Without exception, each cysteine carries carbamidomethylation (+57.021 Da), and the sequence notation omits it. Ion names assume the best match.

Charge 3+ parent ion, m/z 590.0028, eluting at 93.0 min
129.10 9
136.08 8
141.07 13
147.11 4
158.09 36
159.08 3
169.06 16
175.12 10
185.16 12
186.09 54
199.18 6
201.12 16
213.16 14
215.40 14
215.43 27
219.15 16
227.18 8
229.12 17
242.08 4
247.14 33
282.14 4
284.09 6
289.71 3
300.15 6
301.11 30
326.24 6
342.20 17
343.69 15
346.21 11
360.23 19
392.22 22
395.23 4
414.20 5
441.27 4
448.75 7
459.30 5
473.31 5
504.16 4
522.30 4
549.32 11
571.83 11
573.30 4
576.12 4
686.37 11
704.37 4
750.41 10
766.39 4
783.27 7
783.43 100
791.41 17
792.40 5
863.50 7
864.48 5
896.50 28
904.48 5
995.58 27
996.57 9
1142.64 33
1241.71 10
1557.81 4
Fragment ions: 175.12 y1 +R, 549.32 y4 +NFI, 686.37 y5 +H, 343.69 y5 2+, 783.43 y6 +P, 392.22 y6 2+, 896.50 y7 +L, 448.75 y7 2+, 995.58 y8 +V, 1142.64 y9 +F, 571.83 y9 2+, 1241.71 y10 +V, 186.09 b2 +NA, 301.11 b3 +D, 414.20 b4 +I, 169.06 b2-NH3, 284.09 b3-NH3, 158.09 a2, 185.16 internal LV-CO, 199.18 internal IL-CO, 201.12 internal DI-CO, 213.16 internal LV, 219.15 internal VF-CO, 227.18 internal IL, 229.12 internal DI, 247.14 internal VF, 300.15 internal ADI, 326.24 internal ILV, 342.20 internal DIL, 346.21 internal VFV, 360.23 internal LVF, 441.27 internal DILV, 459.30 internal LVFV
Likeliest peptide: NADILVFVLPHNFIR (99%)
PTMs: none | Calculated mass: 1766.9832 Da | Error: +1.9 ppm | Explained intensity: 76% | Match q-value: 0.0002 | Observed mass: 1766.987 Da | Order not shown by the fragments: N1-A2, N12-I14

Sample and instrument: Proteolysis was carried out with trypsin. Precursors were fragmented using HCD; instrument: Q Exactive HF-X.